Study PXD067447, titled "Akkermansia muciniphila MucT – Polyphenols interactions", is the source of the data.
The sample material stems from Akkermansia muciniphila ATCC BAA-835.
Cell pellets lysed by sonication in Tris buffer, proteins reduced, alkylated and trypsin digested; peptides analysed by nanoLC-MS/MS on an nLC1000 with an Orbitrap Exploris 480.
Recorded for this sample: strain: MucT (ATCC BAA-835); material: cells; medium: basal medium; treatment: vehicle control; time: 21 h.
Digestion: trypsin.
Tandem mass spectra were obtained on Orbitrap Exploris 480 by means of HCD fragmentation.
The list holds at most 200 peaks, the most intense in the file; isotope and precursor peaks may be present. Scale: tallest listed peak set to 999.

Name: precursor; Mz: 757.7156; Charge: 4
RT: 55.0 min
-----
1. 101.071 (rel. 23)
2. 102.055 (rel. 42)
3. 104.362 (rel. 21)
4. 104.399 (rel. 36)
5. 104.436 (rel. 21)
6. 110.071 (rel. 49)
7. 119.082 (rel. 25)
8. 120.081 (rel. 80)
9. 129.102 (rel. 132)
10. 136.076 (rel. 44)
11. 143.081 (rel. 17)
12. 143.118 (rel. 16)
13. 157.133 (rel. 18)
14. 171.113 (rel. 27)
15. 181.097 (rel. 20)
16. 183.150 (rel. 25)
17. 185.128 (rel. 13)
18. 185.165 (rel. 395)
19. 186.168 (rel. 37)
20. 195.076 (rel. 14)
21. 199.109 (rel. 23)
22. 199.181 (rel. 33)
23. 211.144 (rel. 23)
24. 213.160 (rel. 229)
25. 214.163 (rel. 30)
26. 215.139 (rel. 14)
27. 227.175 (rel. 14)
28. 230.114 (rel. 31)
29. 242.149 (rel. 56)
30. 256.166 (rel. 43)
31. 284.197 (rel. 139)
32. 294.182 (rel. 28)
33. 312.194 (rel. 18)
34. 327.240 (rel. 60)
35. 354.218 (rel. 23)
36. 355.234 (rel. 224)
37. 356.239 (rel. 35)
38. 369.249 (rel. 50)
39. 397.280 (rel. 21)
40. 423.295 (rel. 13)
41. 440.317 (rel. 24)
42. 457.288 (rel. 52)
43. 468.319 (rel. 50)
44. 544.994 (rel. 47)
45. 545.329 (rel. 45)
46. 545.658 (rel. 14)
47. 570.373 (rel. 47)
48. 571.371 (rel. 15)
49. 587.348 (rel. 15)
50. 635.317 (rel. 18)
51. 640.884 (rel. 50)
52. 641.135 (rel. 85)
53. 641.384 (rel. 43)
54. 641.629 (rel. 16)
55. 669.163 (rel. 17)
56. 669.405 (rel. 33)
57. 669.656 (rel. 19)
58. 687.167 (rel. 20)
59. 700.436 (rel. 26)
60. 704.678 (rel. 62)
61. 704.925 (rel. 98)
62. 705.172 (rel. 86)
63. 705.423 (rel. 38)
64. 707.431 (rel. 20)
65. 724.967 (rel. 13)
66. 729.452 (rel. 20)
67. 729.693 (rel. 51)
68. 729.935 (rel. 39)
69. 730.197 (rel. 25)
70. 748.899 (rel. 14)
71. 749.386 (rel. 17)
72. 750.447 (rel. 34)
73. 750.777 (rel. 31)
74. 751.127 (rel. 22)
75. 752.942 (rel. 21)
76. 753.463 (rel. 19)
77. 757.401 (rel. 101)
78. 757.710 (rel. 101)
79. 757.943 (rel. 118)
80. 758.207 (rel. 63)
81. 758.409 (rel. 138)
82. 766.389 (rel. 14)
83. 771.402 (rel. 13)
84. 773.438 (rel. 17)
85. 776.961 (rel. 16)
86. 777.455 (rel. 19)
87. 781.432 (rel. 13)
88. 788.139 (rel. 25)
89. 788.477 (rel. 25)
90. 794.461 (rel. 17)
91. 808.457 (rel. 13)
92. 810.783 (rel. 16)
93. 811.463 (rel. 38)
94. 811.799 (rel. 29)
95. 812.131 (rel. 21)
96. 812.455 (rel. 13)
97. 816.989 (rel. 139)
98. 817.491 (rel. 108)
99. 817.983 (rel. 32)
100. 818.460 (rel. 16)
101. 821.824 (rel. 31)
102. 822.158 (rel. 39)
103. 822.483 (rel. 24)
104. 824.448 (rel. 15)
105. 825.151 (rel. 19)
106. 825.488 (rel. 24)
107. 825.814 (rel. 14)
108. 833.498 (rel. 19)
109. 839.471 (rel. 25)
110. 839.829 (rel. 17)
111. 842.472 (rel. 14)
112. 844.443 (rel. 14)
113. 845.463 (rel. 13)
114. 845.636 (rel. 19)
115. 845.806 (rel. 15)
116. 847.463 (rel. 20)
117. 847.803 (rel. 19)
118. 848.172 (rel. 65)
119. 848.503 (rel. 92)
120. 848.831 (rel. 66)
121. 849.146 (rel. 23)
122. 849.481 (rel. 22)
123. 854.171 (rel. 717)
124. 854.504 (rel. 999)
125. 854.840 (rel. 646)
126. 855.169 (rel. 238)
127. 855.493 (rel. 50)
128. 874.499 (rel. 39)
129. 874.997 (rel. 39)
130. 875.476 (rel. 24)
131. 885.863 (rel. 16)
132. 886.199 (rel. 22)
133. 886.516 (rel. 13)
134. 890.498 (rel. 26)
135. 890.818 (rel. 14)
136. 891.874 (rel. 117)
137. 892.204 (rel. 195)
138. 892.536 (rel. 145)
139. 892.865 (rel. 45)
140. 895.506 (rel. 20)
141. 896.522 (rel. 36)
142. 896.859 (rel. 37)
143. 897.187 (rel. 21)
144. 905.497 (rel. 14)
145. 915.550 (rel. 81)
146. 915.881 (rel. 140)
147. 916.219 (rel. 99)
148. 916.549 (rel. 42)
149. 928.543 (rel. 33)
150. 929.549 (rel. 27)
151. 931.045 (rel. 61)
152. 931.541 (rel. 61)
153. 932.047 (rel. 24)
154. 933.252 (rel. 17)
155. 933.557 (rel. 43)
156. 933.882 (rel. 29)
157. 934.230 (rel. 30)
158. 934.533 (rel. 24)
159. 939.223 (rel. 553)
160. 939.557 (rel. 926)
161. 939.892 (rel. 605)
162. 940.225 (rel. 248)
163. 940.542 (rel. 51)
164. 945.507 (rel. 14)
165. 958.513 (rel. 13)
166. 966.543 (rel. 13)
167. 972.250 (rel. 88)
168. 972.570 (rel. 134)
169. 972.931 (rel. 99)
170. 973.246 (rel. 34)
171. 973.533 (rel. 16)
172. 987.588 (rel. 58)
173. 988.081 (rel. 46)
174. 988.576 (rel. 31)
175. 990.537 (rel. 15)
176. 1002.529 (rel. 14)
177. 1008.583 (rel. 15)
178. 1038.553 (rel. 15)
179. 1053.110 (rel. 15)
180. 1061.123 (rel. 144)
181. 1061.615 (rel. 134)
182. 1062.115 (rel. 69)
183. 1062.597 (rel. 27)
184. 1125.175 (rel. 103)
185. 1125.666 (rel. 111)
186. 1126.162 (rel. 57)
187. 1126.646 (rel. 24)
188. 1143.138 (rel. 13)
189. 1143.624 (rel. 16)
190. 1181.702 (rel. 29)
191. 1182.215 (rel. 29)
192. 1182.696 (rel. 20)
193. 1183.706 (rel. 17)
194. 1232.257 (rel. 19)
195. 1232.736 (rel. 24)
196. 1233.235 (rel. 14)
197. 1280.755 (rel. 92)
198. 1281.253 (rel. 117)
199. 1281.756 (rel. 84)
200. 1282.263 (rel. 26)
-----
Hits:
1. IVAALPTIKFLLDQGARLVLTSHLGRPK, very strong
Mods: none
Molecular formula: C140H239N39O35
Theoretical neutral mass: 3026.8121 Da
Bond coverage: 19 of 27
Measured neutral mass: 3026.833 Da
Stretches of unproven order: Q14-V19, G25-K28
Ions assigned: imm(Q) 101.071, imm(H) 110.071, imm(F) 120.081, y1-H2O 129.102, AA internal 143.081, VA-CO internal 143.118, AL-CO internal 157.133, VA internal 171.113, PT-H2O internal 181.097, LP-CO internal 183.150, AL internal 185.128, a2 185.165, a2 isotope 186.168, PT internal 199.109, LL-CO internal 199.181, LP internal 211.144, b2 213.160, b2 isotope 214.163, TI internal 215.139, LL internal 227.175, VAA internal 242.149, AAL internal 256.166, b3 284.197, LPT-H2O internal 294.182, LPT internal 312.194, a4 327.240, y6++ 354.218, b4 355.234, b4 isotope 356.239, y4 457.288, b5 468.319, y15+++ 544.994, y15+++ isotope 545.329, y15+++ 2nd isotope 545.658, y5 570.373, PTIKFL internal 700.436, y6 707.431, y20+++ 750.447, y20+++ isotope 750.777, prec-NH3++++ 753.463, prec++++ 757.710, y21+++ 788.139, y21+++ isotope 788.477, y7 794.461, y15++ 816.989, y15++ isotope 817.491, y22+++ 821.824, y22+++ isotope 822.158, y23+++ 854.171, y23+++ isotope 854.504, y23+++ 2nd isotope 854.840, y23+++ 3rd isotope 855.169, y16++ 874.499, y16++ isotope 874.997, y24+++ 891.874, y24+++ isotope 892.204, y24+++ 2nd isotope 892.536, y24+++ 3rd isotope 892.865, y8 895.506, y25+++ 915.550, y25+++ isotope 915.881, y25+++ 2nd isotope 916.219, y25+++ 3rd isotope 916.549, y17++ 931.045, y17++ isotope 931.541, y17++ 2nd isotope 932.047, y26+++ 939.223, y26+++ isotope 939.557, y26+++ 2nd isotope 939.892, y26+++ 3rd isotope 940.225, y27+++ 972.250, y18++ 987.588, y18++ isotope 988.081, y18++ 2nd isotope 988.576, y9 1008.583, y19++ 1061.123, y20++ 1125.175, y21++ 1181.702, y23++ 1280.755, y23++ isotope 1281.253, y23++ 2nd isotope 1281.756, y23++ 3rd isotope 1282.263